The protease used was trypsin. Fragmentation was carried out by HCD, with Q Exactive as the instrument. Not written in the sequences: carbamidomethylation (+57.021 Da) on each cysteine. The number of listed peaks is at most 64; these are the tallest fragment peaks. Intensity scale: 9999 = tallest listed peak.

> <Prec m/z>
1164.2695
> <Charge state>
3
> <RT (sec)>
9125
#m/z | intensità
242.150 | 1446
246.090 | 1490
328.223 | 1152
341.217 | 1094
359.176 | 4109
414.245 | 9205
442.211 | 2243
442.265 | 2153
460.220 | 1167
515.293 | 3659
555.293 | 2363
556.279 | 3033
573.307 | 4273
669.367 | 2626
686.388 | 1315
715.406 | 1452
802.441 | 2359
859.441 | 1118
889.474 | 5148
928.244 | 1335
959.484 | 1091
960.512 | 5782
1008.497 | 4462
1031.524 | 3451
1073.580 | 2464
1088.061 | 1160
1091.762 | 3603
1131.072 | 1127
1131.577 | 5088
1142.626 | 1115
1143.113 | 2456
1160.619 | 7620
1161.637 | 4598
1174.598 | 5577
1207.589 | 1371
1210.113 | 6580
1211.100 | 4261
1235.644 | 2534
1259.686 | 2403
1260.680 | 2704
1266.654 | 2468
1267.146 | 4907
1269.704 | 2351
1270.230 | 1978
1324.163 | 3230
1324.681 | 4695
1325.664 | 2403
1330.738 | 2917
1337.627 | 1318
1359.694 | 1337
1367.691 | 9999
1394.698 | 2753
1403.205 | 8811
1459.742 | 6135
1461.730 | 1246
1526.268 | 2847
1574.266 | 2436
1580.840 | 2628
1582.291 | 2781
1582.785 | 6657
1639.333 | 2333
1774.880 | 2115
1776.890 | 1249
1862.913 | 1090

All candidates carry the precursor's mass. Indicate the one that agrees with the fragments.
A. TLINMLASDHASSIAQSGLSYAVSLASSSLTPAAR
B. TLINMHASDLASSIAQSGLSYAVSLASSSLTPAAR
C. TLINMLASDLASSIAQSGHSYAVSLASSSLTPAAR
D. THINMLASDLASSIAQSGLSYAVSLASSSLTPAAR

Best fit: C
The matched b and y ions number 22 for A, 16 for B, 27 for C and 11 for D.

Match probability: 99%
Peaks accounted for:
int. NM: 246.09
b3+: 328.22
int. LIN: 341.22
int. INM: 359.18
y4+: 414.25
b4+: 442.27
y5+: 515.29
b5-H2O+: 555.29
b5-NH3+: 556.28
b5+: 573.31
b6-NH3+: 669.37
b6+: 686.39
y7+: 715.41
y8+: 802.44
y17++: 859.44
y9+: 889.47
b9+: 959.48
y10+: 960.51
y11+: 1073.58
y23++: 1131.07
y12-H2O+: 1142.63
y12+: 1160.62
y24++: 1174.60
y25++: 1210.11
y13+: 1259.69
y13+ iso1: 1260.68
y26++: 1266.65
y26++ iso1: 1267.15
y27++: 1324.16
y14+: 1330.74
y28++: 1367.69
y29-NH3++: 1394.70
y29++: 1403.21
y30++: 1459.74
y16+: 1580.84
y32++: 1582.29
y32++ iso1: 1582.79
y18+: 1774.88